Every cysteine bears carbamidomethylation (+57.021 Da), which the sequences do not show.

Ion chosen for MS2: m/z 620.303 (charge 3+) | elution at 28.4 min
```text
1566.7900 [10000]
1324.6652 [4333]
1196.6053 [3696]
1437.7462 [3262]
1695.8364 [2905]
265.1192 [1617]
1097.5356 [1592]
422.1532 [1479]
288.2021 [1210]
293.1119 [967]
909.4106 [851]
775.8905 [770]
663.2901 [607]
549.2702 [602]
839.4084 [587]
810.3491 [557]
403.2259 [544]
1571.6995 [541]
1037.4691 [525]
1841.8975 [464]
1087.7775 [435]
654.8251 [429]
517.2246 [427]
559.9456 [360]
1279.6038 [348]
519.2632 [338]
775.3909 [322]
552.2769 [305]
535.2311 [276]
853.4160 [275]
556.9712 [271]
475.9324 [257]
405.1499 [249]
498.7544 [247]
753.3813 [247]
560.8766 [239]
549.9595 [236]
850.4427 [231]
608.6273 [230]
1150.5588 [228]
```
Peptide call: YEELQVTAGRHGDDLR (prob. 0.99)
Modified residues: none | Molecular formula: C78H123N25O28 | Calculated monoisotopic mass: 1857.8969 Da | Share of listed intensity explained: 82% | Bonds covered: 9 of 15 | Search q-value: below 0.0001 | Neutral mass: 1857.887 Da
Identified fragments:
265.1192  a2
288.2021  y2
293.1119  b2
403.2259  y3
422.1532  b3
498.7544  y9++
517.2246  b4-H2O
535.2311  b4
549.2702  y10++
663.2901  b5
775.3909  y14-NH3++
839.4084  y15-H2O++
1097.5356  y10
1196.6053  y11
1324.6652  y12
1437.7462  y13
1566.7900  y14
1571.6995  b14
1695.8364  y15

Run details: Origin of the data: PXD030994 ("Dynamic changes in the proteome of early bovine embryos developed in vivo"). The sample was obtained from Bos taurus. Protease: trypsin. MS/MS acquired on timsTOF Pro.